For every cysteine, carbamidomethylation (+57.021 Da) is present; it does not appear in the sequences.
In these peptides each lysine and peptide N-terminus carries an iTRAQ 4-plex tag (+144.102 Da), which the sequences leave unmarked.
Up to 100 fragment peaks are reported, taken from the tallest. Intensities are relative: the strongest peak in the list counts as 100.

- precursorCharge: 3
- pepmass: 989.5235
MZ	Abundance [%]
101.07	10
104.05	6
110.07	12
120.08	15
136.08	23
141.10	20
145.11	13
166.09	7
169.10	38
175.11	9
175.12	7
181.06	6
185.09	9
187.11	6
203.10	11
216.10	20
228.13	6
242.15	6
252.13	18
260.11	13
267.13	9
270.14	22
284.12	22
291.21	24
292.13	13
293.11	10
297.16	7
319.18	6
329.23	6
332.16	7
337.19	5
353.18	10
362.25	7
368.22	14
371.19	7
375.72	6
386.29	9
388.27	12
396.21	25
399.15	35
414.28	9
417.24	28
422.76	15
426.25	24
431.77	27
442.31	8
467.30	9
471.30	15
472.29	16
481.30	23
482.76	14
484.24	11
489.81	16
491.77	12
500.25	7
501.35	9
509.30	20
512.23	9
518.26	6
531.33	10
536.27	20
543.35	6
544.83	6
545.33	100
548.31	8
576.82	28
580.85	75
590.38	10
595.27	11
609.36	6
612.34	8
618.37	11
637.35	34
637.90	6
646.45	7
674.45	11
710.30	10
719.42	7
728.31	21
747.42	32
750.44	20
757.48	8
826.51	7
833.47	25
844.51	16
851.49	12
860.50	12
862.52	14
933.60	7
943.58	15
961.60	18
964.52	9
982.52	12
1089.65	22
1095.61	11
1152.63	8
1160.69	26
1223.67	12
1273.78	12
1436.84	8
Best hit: KGSITSVQAIYVPADDLTDPAPATTF
ID confidence: strong
Mods: only the fixed ones
Molecular formula: C128[13C]6H212N30[15N]2O43
Theoretical neutral mass: 2965.5528 Da
Precursor error: -1.4 ppm
Bond coverage: 10 of 25
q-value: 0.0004
Protein match: ATP synthase F(1) complex catalytic subunit beta, mitochondrial (Atp5f1b, P56480)
Protein positions: 351-376
Precursor neutral mass: 2965.549 Da
Specificity: one end was not made by the enzyme
Marked peaks:
101.07  imm Q
120.08  imm F
136.08  imm Y
145.11  intact tag
166.09  y1
252.13  PAT-H2O internal
267.13  y2
270.14  PAT internal
284.12  PAD internal
337.19  PAPA internal
371.19  PATT internal
399.15  PADD internal
422.76  b6-H2O++
431.77  b6++
472.29  b7-H2O++
481.30  b7++
512.23  PADDL internal
518.26  y5-H2O
536.27  y5
543.35  b3-H2O
545.33  b8++
580.85  b9++
646.45  a4
674.45  b4
757.48  b5-H2O
844.51  b6-H2O
862.52  b6
933.60  a7
943.58  b7-H2O
961.60  b7
1089.65  b8
1160.69  b9
1273.78  b10
1436.84  b11

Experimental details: The sample was sourced from Mus musculus. Experimental condition: material: sperm; itraq mix: Cmtm4 knockout and wild type. The sample was digested using trypsin. The measurements were made on Q Exactive.